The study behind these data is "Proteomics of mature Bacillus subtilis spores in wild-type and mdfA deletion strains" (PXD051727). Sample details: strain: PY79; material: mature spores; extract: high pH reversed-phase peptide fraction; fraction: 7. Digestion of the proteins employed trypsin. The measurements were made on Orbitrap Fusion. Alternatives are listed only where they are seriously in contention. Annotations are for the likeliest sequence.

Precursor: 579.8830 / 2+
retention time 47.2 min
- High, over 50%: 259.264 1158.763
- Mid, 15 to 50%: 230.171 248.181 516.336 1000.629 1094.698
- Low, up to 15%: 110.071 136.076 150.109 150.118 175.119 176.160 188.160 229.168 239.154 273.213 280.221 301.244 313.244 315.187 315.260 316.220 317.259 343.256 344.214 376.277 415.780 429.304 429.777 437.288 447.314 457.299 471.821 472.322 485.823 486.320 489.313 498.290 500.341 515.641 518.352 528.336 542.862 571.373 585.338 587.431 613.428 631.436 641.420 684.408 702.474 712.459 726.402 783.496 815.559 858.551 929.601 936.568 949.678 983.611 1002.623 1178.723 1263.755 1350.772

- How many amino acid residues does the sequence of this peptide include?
  7 residues.

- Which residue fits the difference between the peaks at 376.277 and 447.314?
  Gap of 71.037 observed, consistent with residue mass 71.037 for alanine (A).

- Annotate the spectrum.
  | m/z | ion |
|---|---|
| 1158.763 | parent |
| 230.171 | cleaved tag |
| 376.277 | y(1) |
| 528.336 | b(3) |
| 344.214 | b(1) |
| 641.420 | b(4) |
| 702.474 | y(5) |
| 457.299 | b(2) |
| 518.352 | y(3) |
| 429.304 | a(2) |
| 712.459 | b(5) |
| 631.436 | y(4) |
| 447.314 | y(2) |
| 815.559 | y(6) |
| 783.496 | b(6) |
| 571.373 | parent-NH3++ |
| 316.220 | y(4)++ |
| 613.428 | y(4)-H2O |
| 500.341 | a(3) |

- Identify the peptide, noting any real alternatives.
  (+229.16)-NLALAAK(+229.16)
Confidence: 99%